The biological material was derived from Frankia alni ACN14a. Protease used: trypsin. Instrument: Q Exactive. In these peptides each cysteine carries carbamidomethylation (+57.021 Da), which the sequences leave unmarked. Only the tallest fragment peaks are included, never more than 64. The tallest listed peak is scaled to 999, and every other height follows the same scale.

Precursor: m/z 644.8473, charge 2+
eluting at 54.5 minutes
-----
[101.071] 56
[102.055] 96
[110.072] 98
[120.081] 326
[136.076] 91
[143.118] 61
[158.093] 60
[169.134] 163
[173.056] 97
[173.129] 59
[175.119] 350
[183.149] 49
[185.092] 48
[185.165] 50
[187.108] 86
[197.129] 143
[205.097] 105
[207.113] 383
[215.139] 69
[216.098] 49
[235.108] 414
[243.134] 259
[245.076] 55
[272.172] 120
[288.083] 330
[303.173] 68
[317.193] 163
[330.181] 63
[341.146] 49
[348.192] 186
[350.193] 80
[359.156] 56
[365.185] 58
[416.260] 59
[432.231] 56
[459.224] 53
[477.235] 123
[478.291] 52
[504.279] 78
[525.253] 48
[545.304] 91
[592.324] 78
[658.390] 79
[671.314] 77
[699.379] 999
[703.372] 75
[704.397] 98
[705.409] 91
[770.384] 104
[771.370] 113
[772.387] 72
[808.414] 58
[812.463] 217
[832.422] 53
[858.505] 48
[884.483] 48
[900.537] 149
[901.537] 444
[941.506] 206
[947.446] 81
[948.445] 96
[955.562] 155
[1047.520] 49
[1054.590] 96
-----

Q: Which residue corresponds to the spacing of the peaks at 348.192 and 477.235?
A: The two peaks differ by 129.043; this matches glutamate (E), residue mass 129.043.

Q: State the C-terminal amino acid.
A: That is arginine (R).

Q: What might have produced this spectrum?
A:
- SFLELPVADAAR	high

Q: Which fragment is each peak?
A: 102.055 [immonium E], 120.081 [immonium F], 158.093 [y1-NH3], 169.134 [internal PV-CO], 175.119 [y1], 197.129 [internal PV], 207.113 [a2], 215.139 [internal LE-CO], 235.108 [b2], 243.134 [internal LE], 317.193 [y3], 330.181 [b3-H2O], 348.192 [b3], 350.193 [y7++], 459.224 [b4-H2O], 477.235 [b4], 592.324 [y11-H2O++], 699.379 [y7], 812.463 [y8], 941.506 [y9], 1054.590 [y10]
Probable second peptide in the scan: FGEPSLLEIAGR, 2+, precursor 644.85. Ions: 205.097 [b2], 416.260 [y4], 545.304 [y5], 658.390 [y6], 858.505 [y8], 955.562 [y9]